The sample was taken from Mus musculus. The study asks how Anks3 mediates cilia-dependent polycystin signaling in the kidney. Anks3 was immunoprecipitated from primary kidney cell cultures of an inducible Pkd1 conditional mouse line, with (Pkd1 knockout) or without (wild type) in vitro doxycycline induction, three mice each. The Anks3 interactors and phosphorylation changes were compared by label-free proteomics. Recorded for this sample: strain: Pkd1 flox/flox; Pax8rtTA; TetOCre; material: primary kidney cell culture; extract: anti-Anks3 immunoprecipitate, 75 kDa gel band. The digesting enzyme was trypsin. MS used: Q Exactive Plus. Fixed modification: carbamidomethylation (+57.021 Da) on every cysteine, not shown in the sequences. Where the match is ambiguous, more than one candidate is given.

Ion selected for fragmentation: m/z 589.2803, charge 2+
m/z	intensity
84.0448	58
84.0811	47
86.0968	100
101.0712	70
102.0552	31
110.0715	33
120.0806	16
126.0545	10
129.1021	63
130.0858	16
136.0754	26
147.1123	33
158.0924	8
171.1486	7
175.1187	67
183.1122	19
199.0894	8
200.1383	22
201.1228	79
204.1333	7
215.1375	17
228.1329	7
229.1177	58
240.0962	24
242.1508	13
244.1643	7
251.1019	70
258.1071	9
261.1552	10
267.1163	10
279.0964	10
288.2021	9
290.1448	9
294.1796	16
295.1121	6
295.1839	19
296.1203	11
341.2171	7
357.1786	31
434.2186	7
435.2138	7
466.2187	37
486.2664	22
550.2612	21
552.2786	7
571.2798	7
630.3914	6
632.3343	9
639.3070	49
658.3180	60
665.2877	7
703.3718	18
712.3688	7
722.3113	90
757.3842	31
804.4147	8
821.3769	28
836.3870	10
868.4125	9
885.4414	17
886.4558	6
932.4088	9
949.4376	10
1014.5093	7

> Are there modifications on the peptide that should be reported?
Yes, record oxidation on M7.

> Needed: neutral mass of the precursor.
The expression (m/z − 1.00728) × 2 evaluates to 1176.546 Da.

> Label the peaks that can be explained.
{"175.1187": "y1", "290.1448": "y2", "550.2612": "y4", "665.2877": "y5", "722.3113": "y6", "821.3769": "y7", "949.4376": "y8", "229.1177": "b2", "357.1786": "b3", "158.0924": "y1-NH3", "486.2664": "y4-CH4SO", "658.3180": "y6-CH4SO", "757.3842": "y7-CH4SO", "885.4414": "y8-CH4SO", "932.4088": "y8-NH3", "466.2187": "y8-H2O 2+", "201.1228": "a2", "84.0448": "immonium E-H2O", "86.0968": "immonium L/I", "101.0712": "immonium Q", "102.0552": "immonium E"}

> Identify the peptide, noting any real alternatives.
VEQVGDM(+15.99)IDR (very high, 99%)